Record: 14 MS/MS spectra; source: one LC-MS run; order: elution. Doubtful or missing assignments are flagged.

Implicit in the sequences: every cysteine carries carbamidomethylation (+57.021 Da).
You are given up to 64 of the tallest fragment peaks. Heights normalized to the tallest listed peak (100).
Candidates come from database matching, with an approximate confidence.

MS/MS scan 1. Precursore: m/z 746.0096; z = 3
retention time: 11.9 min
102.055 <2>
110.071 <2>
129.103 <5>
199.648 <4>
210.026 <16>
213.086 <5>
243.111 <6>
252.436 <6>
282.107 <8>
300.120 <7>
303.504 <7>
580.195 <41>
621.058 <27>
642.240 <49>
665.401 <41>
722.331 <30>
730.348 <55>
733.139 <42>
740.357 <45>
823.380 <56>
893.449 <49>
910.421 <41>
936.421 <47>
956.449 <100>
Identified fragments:
b8 956.449
y9 823.380
b6 730.348
y10 910.421
y8 722.331
int PD 213.086
Imm-E 102.055
Proposed peptides: {"M[+15.9949]RPLSEPEPDSASTSSASGASR": "60%", "another sequence or form": "40%"}

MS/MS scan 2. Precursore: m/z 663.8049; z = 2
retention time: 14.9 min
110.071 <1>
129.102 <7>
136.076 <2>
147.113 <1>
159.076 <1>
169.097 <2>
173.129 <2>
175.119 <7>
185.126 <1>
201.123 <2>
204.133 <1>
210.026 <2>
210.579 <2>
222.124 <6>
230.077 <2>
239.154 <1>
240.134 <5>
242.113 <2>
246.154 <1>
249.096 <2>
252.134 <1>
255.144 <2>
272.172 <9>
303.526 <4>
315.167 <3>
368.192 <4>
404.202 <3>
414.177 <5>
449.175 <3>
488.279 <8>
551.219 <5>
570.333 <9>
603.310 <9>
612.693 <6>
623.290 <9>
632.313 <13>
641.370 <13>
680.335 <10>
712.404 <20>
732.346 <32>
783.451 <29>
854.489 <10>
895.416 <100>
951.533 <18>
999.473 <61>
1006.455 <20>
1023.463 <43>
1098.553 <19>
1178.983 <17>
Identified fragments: -
Proposed peptides: no reliable match

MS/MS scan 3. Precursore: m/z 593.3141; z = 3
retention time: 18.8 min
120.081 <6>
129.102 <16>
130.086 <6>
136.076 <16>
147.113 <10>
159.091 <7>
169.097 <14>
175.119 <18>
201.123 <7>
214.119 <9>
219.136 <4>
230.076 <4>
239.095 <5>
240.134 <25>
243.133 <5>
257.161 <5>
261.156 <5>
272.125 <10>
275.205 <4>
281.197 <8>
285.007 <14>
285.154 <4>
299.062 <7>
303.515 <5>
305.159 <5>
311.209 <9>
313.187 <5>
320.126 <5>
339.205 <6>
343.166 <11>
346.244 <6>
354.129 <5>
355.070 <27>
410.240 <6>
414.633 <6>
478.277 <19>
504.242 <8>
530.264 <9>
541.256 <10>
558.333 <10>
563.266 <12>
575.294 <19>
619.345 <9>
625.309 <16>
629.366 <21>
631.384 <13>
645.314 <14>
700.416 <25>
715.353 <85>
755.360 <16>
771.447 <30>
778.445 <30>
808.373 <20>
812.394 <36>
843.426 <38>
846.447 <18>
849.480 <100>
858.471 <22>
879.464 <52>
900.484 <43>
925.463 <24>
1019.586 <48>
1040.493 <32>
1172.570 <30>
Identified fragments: -
Proposed peptides: no reliable match

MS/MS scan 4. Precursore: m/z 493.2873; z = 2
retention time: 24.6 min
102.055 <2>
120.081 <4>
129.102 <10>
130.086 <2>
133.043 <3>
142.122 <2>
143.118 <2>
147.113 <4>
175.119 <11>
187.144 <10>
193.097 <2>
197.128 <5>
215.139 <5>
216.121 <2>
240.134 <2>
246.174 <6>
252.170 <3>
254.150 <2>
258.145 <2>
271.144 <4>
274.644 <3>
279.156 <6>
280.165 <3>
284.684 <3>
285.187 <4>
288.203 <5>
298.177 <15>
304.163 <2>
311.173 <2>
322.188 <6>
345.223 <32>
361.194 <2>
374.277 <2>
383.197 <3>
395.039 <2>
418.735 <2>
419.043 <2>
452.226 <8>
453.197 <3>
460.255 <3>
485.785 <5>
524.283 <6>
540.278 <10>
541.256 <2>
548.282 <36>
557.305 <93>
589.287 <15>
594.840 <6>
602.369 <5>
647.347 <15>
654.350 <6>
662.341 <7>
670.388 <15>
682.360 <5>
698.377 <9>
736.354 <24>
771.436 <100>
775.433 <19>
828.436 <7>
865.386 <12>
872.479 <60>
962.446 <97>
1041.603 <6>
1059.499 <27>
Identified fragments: -
Proposed peptides: unidentified
A peptide near this m/z would explain some peaks: SGLCPPEFHYNR [z=3] - y1 175.119, b3 258.145, y3 452.226, y4 589.287, y5 736.354, y7 962.446, y8 1059.499

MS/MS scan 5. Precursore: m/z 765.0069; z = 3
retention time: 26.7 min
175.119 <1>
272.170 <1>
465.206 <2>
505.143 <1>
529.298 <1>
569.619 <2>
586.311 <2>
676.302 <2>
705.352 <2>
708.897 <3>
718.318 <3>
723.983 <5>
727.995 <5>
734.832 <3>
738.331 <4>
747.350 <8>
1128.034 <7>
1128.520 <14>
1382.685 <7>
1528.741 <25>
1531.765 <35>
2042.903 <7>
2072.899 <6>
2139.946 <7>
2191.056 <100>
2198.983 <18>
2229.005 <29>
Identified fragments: -
Proposed peptides: not identified

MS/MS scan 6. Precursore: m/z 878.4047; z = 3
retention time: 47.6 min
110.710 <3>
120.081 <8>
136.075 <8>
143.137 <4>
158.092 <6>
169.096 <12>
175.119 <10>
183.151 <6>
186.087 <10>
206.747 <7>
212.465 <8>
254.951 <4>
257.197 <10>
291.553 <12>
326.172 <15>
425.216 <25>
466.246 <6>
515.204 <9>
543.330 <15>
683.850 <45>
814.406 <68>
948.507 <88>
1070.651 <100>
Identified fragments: -
Proposed peptides: no peptide assigned

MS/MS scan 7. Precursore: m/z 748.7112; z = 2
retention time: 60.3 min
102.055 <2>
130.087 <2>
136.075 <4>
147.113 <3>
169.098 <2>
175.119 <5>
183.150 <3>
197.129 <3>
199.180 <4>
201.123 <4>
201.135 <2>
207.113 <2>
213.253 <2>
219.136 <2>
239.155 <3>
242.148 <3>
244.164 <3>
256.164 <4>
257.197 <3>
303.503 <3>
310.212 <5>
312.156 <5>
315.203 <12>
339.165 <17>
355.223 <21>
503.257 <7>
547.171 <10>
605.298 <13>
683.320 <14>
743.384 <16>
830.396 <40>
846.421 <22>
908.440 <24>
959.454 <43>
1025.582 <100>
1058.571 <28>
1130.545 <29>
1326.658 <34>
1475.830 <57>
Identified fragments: -
Proposed peptides: no reliable match

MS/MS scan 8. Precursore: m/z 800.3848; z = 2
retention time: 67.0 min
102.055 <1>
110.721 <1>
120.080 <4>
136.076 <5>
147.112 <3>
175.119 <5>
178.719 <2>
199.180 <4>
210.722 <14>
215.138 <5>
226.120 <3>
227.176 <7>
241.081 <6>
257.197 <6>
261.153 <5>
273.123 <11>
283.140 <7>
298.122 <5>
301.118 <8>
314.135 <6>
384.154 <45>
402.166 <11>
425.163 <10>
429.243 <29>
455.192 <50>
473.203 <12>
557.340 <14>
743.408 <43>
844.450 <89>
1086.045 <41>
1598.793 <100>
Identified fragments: -
Proposed peptides: no confident match

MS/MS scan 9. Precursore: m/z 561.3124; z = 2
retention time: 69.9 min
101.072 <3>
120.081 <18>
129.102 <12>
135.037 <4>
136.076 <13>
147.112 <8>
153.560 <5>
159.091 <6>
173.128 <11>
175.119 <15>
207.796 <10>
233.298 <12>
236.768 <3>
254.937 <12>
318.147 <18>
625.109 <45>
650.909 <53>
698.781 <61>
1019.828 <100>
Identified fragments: -
Proposed peptides: no confident match

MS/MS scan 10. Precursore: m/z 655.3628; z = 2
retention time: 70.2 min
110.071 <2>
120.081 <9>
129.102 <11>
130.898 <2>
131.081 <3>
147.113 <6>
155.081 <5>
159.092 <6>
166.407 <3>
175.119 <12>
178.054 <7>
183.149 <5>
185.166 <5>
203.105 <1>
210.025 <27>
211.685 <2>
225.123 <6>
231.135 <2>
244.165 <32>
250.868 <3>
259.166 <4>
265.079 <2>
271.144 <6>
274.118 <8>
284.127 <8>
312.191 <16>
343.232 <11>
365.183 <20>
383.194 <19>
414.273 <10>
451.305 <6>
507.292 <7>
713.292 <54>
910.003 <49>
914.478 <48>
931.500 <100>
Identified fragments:
y2 244.165
b4-H2O 365.183
b4 383.194
y1-H2O 129.102
y3 343.232
y1 147.113
b2 225.123
Proposed peptides: {"[-17.0265]-QLGTCLPTIVPK": "75%", "another sequence or form": "25%"}

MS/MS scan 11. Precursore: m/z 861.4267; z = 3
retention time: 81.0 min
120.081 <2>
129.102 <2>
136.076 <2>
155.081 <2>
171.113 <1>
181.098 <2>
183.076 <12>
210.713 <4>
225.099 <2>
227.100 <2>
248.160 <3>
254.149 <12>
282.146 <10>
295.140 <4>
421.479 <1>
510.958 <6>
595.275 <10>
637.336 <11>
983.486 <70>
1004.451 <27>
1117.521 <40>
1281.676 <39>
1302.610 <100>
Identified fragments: -
Proposed peptides: no confident match

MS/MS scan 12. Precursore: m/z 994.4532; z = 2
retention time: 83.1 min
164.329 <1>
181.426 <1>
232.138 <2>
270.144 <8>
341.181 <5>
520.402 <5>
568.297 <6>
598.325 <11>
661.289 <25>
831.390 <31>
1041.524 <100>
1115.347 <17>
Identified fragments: -
Proposed peptides: not identified

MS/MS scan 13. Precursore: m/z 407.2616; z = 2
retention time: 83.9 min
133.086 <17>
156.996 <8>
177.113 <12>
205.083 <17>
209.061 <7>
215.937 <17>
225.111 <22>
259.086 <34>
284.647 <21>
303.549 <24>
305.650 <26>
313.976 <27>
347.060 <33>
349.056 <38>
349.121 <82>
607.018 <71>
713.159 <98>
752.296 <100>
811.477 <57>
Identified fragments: -
Proposed peptides: unknown

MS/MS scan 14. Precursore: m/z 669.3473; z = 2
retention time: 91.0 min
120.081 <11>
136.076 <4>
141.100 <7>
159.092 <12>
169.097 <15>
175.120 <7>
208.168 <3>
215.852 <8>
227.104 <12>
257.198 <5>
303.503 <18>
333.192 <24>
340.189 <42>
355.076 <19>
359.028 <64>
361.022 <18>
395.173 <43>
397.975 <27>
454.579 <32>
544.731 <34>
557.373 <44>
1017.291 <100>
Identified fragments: -
Proposed peptides: unassigned

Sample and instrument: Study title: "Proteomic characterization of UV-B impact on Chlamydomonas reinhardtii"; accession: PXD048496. The sample under study is from Chlamydomonas reinhardtii. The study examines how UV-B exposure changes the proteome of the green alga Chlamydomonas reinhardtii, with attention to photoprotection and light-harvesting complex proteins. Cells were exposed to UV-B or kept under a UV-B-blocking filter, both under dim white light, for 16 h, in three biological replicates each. Experimental condition: material: cells, membrane-enriched pellet; treatment: UV-B; time: 16 h; medium: High Salt Medium. enzyme=trypsin. Recorded on Q Exactive HF.